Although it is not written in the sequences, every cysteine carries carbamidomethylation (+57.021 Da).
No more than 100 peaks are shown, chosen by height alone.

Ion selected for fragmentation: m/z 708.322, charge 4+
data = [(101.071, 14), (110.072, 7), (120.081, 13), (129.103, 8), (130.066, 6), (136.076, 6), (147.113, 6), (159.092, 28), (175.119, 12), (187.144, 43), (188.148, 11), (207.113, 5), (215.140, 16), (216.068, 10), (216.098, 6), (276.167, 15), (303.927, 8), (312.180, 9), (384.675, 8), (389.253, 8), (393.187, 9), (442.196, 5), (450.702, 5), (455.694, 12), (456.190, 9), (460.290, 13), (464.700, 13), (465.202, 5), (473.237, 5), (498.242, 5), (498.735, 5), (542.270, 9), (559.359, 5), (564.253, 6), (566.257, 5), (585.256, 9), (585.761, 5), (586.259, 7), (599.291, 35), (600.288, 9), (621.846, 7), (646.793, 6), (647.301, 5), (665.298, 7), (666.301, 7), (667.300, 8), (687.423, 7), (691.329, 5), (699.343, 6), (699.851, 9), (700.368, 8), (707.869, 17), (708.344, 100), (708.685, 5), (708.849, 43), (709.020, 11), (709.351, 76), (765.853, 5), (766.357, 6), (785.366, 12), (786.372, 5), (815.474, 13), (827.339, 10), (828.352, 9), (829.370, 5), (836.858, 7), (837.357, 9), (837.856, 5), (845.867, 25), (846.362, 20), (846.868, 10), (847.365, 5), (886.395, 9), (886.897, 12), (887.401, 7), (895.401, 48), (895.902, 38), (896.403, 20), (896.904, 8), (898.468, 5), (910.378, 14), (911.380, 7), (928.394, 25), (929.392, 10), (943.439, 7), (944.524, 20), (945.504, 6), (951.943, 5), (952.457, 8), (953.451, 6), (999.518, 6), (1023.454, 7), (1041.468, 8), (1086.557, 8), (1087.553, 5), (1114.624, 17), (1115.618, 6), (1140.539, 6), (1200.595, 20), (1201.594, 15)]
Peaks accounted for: [(175.119, "y1 +R"), (312.180, "y2 +H"), (542.270, "y4 +TE"), (599.291, "y5 +G"), (785.366, "y6 +W"), (393.187, "y6++"), (943.439, "y8 +GT"), (765.853, "y13++"), (845.867, "y14++ +C"), (564.253, "y14+++"), (895.401, "y15++ +V"), (951.943, "y16++ +I"), (827.339, "b8"), (928.394, "b9 +T"), (464.700, "b9++"), (1041.468, "b10 +I"), (1140.539, "b11 +V"), (886.897, "b16++"), (1023.454, "b19++ +DGT"), (384.675, "y6-NH3++"), (585.256, "y10-H2O++"), (836.858, "y14-H2O++"), (837.357, "y14-NH3++"), (886.395, "y15-H2O++"), (910.378, "b9-H2O"), (455.694, "b9-H2O++"), (456.190, "b9-NH3++"), (187.144, "int TI-CO"), (215.140, "int TI"), (216.098, "int NT"), (473.237, "int NTKE"), (110.072, "imm(H)"), (120.081, "imm(F)"), (159.092, "imm(W)"), (188.148, "int TI-CO M+1"), (465.202, "b9++ M+1"), (585.761, "y10-H2O++ M+1"), (586.259, "y10-H2O++ M+2"), (600.288, "y5 M+1"), (766.357, "y13++ M+1"), (786.372, "y6 M+1"), (837.856, "y14-NH3++ M+1"), (846.362, "y14++ M+1"), (846.868, "y14++ M+2"), (847.365, "y14++ M+3"), (887.401, "b16++ M+1"), (895.902, "y15++ M+1"), (896.403, "y15++ M+2"), (896.904, "y15++ M+3"), (911.380, "b9-H2O M+1"), (929.392, "b9 M+1")]
Candidate: FNAHGDANTIVCNTKEDGTWGTEHR
Est. probability: 99%
Competing matches: nothing close
Modified residues: only the fixed ones
Molecular formula: C118H176N38O42S
Monoisotopic mass: 2829.2525 Da
Explained intensity: 51%
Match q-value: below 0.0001
Measured neutral mass: 2829.259 Da
Residues whose order the peaks leave open: F1-N8, N13-E16, G18-T19, T22-E23

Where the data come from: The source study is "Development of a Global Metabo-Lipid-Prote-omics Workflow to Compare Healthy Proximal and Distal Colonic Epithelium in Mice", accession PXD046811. The specimen is from Mus musculus. Recorded for this sample: genotype: wild type; health: healthy. The proteins had been digested by trypsin. Instrument used: Q Exactive HF-X. Fragmentation used: HCD.